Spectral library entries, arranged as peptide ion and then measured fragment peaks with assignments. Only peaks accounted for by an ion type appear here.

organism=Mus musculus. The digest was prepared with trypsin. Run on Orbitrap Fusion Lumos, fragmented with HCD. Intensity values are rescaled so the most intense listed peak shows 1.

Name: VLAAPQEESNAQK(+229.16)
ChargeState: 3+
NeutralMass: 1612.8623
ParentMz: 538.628
moz: [185.128, 185.165, 198.124, 202.082, 213.160, 226.119, 230.170, 244.158, 256.166, 273.120, 284.197, 327.240, 355.162, 355.234, 376.276, 426.199, 484.204, 486.324, 487.308, 504.335, 558.346, 571.236, 575.372, 580.345, 621.813, 630.326, 672.388, 685.279, 689.414, 709.388, 759.421, 776.446, 887.477, 905.489, 1016.521, 1017.506, 1034.531, 1145.564, 1162.590]
RelativeIntensity: [0.05, 0.52, 0.09, 0.05, 0.44, 0.43, 0.25, 0.06, 0.04, 0.04, 0.40, 0.05, 0.30, 0.10, 1.00, 0.04, 0.22, 0.09, 0.26, 0.63, 0.04, 0.05, 0.47, 0.05, 0.07, 0.06, 0.07, 0.06, 0.17, 0.04, 0.08, 0.27, 0.04, 0.15, 0.06, 0.09, 0.19, 0.07, 0.04]
annotation: ["internal LA", "a2", "internal PQ-CO", "internal SN", "b2", "internal PQ", "intact tag", "y2-NH3^2+", "internal LAA", "internal SNA", "b3", "a4", "internal PQE", "b4", "y1", "internal APQE", "internal PQEE", "y2-H2O", "y2-NH3", "y2", "y3-NH3", "internal PQEES", "y3", "b6", "y9-NH3^2+", "y9^2+", "y4-NH3", "internal PQEESN", "y4", "b7", "y5-NH3", "y5", "y6-H2O", "y6", "y7-H2O", "y7-NH3", "y7", "y8-NH3", "y8"]
Posterior probability: 0.99